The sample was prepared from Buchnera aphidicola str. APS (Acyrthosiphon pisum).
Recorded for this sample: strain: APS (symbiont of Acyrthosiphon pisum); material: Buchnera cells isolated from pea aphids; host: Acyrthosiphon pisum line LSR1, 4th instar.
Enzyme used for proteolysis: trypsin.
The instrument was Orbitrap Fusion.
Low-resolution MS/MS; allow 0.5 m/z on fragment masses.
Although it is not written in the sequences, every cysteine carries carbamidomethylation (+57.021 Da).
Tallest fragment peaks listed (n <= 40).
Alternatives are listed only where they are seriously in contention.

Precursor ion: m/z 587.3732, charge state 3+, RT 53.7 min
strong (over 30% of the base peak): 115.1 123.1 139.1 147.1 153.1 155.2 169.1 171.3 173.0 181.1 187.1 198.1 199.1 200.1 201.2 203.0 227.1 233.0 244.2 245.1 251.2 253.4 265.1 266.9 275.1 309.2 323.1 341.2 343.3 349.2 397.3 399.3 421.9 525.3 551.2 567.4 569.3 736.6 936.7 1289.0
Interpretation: ISGITPAAISILLIHLK (confidence 0.99)
Explained intensity: 27%
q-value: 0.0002
Observed mass: 1759.098 Da
Assignments: 147.1 = y1, 199.1 = y3++, 201.2 = b2, 397.3 = y3, 525.3 = y9++, 569.3 = b12++ or b6, 736.6 = y6, 936.7 = y8, 1289.0 = y12